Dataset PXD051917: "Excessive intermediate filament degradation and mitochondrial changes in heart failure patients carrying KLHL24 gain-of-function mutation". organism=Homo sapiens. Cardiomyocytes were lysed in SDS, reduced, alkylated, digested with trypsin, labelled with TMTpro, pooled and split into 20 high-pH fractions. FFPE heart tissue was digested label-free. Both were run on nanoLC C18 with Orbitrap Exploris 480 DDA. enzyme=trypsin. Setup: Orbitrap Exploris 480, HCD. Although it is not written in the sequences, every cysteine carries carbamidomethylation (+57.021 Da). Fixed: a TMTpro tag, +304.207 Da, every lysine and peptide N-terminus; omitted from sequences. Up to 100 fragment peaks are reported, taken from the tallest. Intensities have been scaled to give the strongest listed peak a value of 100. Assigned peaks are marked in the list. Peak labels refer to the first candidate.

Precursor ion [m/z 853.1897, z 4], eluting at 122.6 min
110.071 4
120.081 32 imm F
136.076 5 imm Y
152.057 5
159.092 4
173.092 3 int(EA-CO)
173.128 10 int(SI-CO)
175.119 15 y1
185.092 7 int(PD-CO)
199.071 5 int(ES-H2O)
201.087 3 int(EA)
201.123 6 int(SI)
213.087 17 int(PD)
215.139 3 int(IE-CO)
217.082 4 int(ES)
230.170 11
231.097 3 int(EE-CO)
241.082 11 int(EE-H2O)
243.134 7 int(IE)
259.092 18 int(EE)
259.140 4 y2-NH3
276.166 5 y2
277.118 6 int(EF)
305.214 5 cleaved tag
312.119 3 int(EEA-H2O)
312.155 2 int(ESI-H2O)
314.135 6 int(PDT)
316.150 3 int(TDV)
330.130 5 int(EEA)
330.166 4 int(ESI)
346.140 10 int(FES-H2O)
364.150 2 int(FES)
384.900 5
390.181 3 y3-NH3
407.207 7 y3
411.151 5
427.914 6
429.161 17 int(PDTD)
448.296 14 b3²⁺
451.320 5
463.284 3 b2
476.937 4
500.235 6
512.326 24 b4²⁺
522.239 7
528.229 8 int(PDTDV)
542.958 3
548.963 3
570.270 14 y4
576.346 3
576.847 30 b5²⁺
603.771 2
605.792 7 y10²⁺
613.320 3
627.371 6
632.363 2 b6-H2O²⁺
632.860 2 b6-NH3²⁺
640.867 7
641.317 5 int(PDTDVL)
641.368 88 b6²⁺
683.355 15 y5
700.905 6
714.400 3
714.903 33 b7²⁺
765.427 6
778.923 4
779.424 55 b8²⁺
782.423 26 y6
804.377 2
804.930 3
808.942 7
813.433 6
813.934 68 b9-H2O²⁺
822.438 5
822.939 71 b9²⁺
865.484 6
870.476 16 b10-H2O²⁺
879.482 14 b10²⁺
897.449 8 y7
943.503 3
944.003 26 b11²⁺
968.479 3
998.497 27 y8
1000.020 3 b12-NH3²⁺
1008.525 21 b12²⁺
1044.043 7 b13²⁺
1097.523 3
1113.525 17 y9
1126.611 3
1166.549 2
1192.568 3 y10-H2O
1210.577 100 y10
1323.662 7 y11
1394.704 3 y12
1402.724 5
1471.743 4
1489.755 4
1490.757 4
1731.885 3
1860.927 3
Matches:
1. GTKQEEFESIEEALPDTDVLYMTR (very strong)
Formula: C137[13C]14H239N31[15N]4O51S | Monoisotopic mass: 3408.7256 Da | Error: +1.2 ppm | Matched intensity: 85% | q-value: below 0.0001 | Order not fixed by the main ion series: G1-T2